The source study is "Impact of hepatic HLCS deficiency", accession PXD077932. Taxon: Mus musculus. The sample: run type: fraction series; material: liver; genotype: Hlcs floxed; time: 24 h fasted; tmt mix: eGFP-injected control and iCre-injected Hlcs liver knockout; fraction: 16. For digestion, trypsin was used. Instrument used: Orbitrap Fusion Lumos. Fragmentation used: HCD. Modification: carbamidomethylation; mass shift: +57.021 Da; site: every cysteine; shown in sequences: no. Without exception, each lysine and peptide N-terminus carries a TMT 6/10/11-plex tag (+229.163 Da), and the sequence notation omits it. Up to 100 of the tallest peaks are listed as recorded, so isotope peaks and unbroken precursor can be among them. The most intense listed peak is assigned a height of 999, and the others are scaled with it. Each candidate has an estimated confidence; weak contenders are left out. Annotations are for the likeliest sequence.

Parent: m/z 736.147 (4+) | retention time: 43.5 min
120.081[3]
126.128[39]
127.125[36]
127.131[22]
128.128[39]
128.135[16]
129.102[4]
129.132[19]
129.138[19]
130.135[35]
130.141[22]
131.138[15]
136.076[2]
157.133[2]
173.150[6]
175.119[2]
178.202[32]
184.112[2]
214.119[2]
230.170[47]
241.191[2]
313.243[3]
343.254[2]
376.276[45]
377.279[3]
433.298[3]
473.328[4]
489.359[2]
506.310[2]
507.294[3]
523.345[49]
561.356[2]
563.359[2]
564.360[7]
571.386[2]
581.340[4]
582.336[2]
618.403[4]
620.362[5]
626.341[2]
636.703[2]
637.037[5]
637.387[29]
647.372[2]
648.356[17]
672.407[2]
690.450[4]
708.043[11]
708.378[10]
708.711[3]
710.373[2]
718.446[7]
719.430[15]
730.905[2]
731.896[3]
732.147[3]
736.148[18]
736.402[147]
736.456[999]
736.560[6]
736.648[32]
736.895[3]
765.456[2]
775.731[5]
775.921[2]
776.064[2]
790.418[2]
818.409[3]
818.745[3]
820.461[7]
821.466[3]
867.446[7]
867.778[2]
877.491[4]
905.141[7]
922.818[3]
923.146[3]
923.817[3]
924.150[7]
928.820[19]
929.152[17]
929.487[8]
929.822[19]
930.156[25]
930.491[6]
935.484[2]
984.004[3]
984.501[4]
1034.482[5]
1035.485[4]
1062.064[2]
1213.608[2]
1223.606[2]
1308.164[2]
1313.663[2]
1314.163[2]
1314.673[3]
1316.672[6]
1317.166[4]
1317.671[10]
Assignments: 376.276 = y1+, 489.359 = y2+, 618.403 = y3+, 820.461 = y5+, 935.484 = y6+, 775.921 = y9++, 636.703 = y10+++, 343.254 = b1+, 790.418 = b6+, 1034.482 = b8+, 708.043 = b13+++, 818.409 = b16+++, 731.896 = precursor-NH3++++, 736.148 = precursor++++, 230.170 = cleaved tag, 126.128 = reporter, 127.125 = reporter, 127.131 = reporter, 128.128 = reporter, 128.135 = reporter, 129.132 = reporter, 129.138 = reporter, 130.135 = reporter, 130.141 = reporter, 131.138 = reporter, 377.279 = y1+ isotope, 637.037 = y10+++ isotope, 708.378 = b13+++ isotope, 708.711 = b13+++ 2nd isotope, 732.147 = precursor-NH3++++ isotope, 818.745 = b16+++ isotope, 821.466 = y5+ isotope, 1035.485 = b8+ isotope
Ranking: {"LSSGSEEDKKEEDSDEIK": "85%"}
Mods: only the fixed ones
Molecular formula: C113[13C]16H213N25[15N]4O47
Share of listed intensity explained: 22%
Cleavages seen: 9 of 17
Order not fixed by the main ion series: S2-E6, E7-D8, K10-E12, S14-D15